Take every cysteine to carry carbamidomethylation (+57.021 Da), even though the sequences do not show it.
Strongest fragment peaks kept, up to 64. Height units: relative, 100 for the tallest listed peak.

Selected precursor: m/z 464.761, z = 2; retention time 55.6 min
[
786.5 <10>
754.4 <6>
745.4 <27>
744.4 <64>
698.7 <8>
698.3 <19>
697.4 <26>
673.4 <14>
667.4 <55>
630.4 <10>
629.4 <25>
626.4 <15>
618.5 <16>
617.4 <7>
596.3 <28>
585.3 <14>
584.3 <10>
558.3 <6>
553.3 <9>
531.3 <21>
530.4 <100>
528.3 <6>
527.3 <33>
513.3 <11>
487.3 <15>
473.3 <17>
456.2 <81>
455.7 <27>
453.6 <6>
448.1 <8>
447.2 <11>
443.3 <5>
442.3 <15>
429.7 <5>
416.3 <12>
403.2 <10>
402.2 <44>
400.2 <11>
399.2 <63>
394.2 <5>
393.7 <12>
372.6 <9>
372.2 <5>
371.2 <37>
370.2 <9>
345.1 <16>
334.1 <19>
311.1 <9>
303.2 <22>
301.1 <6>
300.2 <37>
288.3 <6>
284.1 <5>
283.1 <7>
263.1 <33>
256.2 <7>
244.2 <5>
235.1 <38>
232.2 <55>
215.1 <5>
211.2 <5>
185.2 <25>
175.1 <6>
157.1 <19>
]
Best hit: AALDAALAGR
Confidence in the match: 0.90
Competing matches: AALAADALGR (prob. 0.10)
Chemical formula: C39H69N13O13
Share of listed intensity explained: 25%
Backbone bonds with an ion: 8 of 9
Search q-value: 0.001
From protein: DnaJ homolog subfamily C member 16 (AB1Y20_020643, A0AB34JXY8)
Protein's organism: Prymnesium parvum
Precursor neutral mass: 927.507 Da
Order taken from the database: none
Matched peaks for the leading candidate:
* 175.1 = y1
* 232.2 = y2
* 303.2 = y3
* 416.3 = y4
* 487.3 = y5
* 244.2 = y5^2
* 558.3 = y6
* 673.4 = y7
* 786.5 = y8
* 256.2 = b3
* 371.2 = b4
* 442.3 = b5
* 513.3 = b6
* 626.4 = b7
* 697.4 = b8
* 754.4 = b9
* 157.1 = y1-18
* 215.1 = y2-17
* 455.7 = precursor-18^2
* 372.2 = b4+i
* 443.3 = b5+i

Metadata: Organism: Prymnesium parvum. Experimental condition: strain: 12B1; material: lyophilized cell pellet; extract: tryptic peptides (urea/SDS lysate). The proteins underwent trypsin digestion. The mass spectrometer used was Orbitrap Fusion, with CID as the fragmentation method. MS2 resolution: low (0.5 m/z tolerance).